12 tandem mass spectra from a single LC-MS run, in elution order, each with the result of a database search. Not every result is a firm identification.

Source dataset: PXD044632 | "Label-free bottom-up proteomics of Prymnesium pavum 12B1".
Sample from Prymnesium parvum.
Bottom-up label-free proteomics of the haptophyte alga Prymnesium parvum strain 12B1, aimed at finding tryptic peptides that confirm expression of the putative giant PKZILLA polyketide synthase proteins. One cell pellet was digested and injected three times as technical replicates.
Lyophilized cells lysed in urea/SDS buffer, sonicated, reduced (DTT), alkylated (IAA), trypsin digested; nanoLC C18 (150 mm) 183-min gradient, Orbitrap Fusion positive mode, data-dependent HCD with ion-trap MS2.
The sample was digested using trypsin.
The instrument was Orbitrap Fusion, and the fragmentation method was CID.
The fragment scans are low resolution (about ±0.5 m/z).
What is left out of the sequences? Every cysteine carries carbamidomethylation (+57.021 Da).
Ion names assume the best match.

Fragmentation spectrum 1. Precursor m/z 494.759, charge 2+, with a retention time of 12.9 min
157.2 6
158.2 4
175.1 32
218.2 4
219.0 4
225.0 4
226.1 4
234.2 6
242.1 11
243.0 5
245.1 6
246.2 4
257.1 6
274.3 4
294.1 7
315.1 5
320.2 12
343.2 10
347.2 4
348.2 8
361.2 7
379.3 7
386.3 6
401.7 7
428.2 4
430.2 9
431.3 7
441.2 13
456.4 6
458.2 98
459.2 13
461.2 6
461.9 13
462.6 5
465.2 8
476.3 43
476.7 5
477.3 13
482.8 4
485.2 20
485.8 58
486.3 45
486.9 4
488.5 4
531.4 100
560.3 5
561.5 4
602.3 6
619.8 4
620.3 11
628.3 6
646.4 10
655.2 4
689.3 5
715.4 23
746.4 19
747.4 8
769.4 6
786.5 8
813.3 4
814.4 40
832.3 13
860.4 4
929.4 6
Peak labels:
y1-H2O	157.2
y1	175.1
y2	274.3
b3	343.2
b4-NH3	441.2
b4	458.2
b4 13C	459.2
parent-H2O++	485.8
y5	531.4
b6	602.3
y6-H2O	628.3
y6	646.4
b7	715.4
a8	786.5
b8	814.4
y8	832.3
Possible sequences:
1. RGEDGSIVR	90%
Mods: none
Monoisotopic mass: 987.5098 Da

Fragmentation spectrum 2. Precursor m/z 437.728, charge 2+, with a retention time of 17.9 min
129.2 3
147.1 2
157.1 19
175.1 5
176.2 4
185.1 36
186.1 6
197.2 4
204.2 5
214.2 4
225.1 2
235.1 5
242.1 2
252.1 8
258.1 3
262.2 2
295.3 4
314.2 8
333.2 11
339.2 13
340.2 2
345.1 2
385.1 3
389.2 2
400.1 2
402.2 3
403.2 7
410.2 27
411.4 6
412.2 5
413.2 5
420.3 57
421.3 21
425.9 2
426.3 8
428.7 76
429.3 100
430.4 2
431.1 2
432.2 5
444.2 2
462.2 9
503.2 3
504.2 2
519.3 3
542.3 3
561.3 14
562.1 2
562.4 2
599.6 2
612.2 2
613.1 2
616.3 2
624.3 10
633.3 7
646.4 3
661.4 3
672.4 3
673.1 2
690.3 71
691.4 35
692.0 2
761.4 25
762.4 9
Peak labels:
y1-H2O	129.2
y1	147.1
a2	157.1
b2	185.1
b3	314.2
y3	333.2
parent-H2O++	428.7
y4-H2O	444.2
y4	462.2
b5	542.3
y5	561.3
y5 13C	562.1
y6-H2O	672.4
y6	690.3
y6 13C	691.4
y7	761.4
y7 13C	762.4
Possible sequences:
1. IAEVEGEK	98%
Mods: none
Monoisotopic mass: 873.4444 Da

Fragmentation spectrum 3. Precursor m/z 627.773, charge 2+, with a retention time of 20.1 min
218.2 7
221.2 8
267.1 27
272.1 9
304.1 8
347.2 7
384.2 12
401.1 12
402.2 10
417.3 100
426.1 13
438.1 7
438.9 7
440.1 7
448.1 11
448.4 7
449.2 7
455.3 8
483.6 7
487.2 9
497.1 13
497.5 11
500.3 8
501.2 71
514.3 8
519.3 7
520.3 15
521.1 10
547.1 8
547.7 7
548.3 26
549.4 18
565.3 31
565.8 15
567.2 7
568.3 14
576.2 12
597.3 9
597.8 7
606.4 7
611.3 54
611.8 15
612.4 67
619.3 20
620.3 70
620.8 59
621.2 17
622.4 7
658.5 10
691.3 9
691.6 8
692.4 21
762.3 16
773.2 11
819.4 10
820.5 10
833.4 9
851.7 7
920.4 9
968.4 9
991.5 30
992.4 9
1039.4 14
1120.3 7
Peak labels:
b2-H2O	272.1
b3	347.2
b7++	417.3
y8++	483.6
y9++	547.7
b5	597.3
y5	658.5
b7	833.4
b8	920.4
Possible sequences:
1. CEGHLHVSCR	50%
2. M[+15.9949]SAMQAATDNAK	10%
More than one peptide fits the precursor and some of the fragments.

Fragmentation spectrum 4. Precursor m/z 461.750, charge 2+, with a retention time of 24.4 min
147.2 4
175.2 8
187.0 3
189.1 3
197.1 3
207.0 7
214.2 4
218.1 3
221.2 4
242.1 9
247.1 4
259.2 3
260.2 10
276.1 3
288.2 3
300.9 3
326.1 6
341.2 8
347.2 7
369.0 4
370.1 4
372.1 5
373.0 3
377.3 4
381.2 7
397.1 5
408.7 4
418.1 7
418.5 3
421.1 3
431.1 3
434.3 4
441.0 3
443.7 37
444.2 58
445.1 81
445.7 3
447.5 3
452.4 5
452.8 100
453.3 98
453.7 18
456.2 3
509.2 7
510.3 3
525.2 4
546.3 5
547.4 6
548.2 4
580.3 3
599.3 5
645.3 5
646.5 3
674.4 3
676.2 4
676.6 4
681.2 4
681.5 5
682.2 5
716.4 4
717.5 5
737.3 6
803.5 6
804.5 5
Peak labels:
y1	147.2
a2	214.2
y2	218.1
b2	242.1
b3-NH3	326.1
y3	381.2
b4-NH3	397.1
parent-H2O++	452.8
y4	509.2
y4 13C	510.3
b5-NH3	525.2
y5	580.3
Possible sequences:
1. QITAQYAK	70%

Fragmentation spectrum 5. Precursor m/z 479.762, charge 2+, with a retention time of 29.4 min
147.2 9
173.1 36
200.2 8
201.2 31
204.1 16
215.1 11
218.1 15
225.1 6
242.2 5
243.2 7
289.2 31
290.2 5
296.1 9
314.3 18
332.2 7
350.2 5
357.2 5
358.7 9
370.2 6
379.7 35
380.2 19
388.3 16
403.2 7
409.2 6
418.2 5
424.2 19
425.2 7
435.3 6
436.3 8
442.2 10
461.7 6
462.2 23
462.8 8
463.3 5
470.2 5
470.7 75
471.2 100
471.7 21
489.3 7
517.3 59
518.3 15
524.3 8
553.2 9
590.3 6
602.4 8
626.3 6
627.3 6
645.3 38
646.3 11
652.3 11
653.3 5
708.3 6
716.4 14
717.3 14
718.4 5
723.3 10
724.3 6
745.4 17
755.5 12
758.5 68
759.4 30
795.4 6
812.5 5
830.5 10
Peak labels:
y1	147.2
y2-H2O	200.2
a2	215.1
y2	218.1
b2-H2O	225.1
b2	243.2
y3	289.2
b3-H2O	296.1
b3	314.3
y7++	358.7
y4	388.3
b4-H2O	424.2
b4	442.2
parent-H2O++	470.7
y5	517.3
y5 13C	518.3
b5-H2O	553.2
y6-H2O	627.3
y6	645.3
y6 13C	646.3
b6-H2O	652.3
y7	716.4
b7-H2O	723.3
b8-NH3	795.4
Possible sequences:
1. ELAQEVAAK	99%
Mods: none
Monoisotopic mass: 957.5131 Da

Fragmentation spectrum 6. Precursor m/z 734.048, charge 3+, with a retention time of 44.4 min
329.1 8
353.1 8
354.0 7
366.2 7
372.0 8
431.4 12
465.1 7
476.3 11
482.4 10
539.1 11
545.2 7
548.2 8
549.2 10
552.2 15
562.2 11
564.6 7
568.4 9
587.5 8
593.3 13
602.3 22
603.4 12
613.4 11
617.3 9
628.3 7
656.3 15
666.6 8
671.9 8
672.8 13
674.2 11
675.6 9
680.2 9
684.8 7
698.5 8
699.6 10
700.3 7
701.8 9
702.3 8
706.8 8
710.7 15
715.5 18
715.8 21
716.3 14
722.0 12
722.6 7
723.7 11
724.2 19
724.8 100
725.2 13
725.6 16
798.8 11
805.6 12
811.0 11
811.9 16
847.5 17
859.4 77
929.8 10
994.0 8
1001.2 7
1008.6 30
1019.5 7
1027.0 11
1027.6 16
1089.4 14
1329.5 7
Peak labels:
y9++	545.2
y10++	602.3
b12++	613.4
y6-H2O	700.3
y19+++	710.7
y14++	811.0
y7	847.5
y15++	859.4
y18++	1008.6
b19++	1027.6
y9	1089.4
Possible sequences:
1. ALLGKPTESTLNQEDQKAEK	90%
Mods: none
Monoisotopic mass: 2199.1383 Da

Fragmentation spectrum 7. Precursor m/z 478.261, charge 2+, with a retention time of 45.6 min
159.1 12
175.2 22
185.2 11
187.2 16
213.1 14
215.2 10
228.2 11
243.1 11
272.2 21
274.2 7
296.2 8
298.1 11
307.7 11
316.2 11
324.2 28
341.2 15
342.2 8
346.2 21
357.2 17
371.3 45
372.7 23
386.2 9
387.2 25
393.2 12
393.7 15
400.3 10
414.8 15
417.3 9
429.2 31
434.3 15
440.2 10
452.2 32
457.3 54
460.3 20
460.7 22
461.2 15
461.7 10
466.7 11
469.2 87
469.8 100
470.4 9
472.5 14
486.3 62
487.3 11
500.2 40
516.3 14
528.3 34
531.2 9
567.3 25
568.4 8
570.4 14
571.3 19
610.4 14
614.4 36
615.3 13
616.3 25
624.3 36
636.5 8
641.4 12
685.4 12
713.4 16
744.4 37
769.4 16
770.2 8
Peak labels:
y1	175.2
a2	215.2
b2	243.1
y2	274.2
y5++	307.7
b3-H2O	324.2
b3	342.2
y6++	357.2
y3	371.3
parent-H2O++	469.2
y4	486.3
y4 13C	487.3
b5-H2O	567.3
y5	614.4
y5 13C	615.3
y6	713.4
Possible sequences:
1. ELVQDPVR	95%
Mods: none
Monoisotopic mass: 954.5134 Da

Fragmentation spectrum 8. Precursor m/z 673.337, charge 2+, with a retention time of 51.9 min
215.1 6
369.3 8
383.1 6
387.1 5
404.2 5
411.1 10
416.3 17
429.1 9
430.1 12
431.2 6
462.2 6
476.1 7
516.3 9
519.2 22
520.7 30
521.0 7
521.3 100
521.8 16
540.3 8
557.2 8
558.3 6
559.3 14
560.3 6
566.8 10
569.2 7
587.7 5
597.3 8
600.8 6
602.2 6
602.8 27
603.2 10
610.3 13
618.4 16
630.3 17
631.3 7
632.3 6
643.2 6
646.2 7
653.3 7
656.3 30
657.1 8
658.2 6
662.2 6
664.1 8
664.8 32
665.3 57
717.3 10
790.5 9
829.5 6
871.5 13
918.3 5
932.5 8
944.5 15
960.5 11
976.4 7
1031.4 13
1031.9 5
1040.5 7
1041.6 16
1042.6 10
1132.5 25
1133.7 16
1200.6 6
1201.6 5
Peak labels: nothing assigned
Possible sequences: no reliable match

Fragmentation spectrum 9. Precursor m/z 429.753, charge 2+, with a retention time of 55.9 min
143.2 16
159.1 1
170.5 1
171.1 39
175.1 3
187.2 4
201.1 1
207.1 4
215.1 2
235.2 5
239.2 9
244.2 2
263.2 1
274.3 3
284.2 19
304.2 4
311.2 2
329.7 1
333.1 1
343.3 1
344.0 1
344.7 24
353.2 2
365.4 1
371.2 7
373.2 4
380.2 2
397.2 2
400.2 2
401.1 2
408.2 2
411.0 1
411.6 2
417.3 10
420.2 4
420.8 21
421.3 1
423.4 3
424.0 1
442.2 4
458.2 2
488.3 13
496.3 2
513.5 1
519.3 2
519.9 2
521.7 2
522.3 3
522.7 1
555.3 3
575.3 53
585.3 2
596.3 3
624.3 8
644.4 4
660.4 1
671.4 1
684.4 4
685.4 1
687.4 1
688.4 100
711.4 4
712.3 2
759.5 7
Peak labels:
a2	143.2
b2	171.1
y1	175.1
b3	284.2
y2	304.2
y6++	344.7
b4	371.2
y3	417.3
parent-H2O++	420.8
b5	442.2
y4	488.3
b6	555.3
y5	575.3
b7	684.4
b7 13C	685.4
y6	688.4
Possible sequences:
1. AVLSALER	90%
Mods: none
Monoisotopic mass: 857.4971 Da

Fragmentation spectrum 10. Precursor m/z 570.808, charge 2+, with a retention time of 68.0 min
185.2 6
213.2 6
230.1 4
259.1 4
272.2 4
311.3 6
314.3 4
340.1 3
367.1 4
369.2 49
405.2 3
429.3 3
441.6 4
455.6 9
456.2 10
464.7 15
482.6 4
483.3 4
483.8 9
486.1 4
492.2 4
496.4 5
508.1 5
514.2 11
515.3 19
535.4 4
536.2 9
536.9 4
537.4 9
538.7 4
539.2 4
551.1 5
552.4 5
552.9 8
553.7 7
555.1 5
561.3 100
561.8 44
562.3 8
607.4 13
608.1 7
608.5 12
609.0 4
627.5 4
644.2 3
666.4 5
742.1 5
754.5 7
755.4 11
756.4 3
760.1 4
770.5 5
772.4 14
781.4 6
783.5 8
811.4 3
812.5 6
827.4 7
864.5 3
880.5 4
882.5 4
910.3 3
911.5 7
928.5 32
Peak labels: nothing assigned
Possible sequences: no peptide assigned

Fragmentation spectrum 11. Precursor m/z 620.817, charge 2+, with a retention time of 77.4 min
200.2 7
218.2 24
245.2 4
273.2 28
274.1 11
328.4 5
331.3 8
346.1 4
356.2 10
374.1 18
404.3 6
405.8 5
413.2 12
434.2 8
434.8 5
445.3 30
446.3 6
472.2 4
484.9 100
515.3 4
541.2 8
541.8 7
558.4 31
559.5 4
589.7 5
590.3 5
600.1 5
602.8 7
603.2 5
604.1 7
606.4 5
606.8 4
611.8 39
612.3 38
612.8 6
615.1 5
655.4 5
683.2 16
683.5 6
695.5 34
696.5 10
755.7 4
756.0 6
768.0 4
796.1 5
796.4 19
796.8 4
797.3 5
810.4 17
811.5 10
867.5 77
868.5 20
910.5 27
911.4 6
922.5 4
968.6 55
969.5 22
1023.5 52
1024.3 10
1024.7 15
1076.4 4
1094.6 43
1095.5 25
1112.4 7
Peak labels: nothing assigned
Possible sequences: none found

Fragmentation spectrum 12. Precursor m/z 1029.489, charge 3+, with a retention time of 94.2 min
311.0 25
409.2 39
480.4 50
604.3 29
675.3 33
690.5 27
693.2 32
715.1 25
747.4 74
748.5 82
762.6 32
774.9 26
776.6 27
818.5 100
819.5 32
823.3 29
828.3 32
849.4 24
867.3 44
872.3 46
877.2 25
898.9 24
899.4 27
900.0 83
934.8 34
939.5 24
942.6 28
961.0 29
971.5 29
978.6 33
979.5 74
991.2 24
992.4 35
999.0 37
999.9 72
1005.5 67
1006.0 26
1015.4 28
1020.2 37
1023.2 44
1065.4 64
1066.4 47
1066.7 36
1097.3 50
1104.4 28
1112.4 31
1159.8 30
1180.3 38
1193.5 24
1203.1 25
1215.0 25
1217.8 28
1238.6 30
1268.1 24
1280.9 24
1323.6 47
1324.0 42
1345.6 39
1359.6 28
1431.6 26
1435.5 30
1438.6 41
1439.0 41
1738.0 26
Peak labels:
b11++	604.3
b13++	690.5
b17++	899.4
b19++	992.4
b25++	1215.0
Possible sequences:
1. SATNWCLAGFVGDSM[+15.9949]ALSVVGSGSGGVSQLR	35%